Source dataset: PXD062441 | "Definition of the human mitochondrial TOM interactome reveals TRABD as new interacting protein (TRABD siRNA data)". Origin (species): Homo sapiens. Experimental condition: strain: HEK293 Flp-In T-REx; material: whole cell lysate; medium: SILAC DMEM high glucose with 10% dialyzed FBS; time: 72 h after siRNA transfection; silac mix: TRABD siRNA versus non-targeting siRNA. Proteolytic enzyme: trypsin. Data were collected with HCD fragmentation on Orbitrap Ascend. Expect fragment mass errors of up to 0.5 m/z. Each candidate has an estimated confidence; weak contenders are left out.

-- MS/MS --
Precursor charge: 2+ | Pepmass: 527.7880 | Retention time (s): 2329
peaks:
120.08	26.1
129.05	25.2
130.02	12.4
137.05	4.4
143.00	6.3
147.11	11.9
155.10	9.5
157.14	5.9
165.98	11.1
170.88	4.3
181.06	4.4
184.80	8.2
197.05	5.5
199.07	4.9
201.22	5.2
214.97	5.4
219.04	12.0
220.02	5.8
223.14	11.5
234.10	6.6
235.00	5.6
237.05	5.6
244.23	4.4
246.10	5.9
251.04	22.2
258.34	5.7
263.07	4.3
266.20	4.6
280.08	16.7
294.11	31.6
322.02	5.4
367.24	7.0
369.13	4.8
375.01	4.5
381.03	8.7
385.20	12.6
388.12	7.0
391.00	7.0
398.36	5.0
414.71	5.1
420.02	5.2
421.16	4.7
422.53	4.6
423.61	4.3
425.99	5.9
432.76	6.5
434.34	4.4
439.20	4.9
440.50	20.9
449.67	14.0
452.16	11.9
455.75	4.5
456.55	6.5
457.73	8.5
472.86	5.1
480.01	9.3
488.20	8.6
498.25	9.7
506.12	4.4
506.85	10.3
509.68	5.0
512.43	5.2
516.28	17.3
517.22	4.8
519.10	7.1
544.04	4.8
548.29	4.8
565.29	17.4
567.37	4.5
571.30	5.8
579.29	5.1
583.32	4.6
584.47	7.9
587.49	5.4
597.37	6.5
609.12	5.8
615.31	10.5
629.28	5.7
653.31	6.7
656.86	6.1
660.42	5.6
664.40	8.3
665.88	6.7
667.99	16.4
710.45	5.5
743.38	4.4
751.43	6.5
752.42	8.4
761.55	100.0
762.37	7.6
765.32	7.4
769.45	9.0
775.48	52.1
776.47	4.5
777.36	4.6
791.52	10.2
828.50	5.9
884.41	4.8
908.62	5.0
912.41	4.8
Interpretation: [Carbamidomethyl]-VHPVSTMVK (prob. 0.85)
Modifications: carbamidomethylation on the N-terminus; Theoretical neutral mass: 1053.5641 Da; Precursor mass error: -2.5 ppm; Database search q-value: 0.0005; From protein: L-lactate dehydrogenase C chain (LDHC, P07864); Protein positions: 270-278; Taxon: Homo sapiens; Observed mass: 1053.561 Da; Residues the ladder does not order: S5-M7
Ions assigned: a1 or y1-H2O = 129.05; y1 = 147.11; b1 = 157.14; y2 = 246.10; a2 = 266.20; b2 = 294.11; y8²⁺ = 449.67; y5-NH3 = 548.29; y5 = 565.29; b6-H2O = 660.42; y6 = 664.40; y7-H2O = 743.38; y7 = 761.55; y7 iso1 = 762.37; b7-H2O = 791.52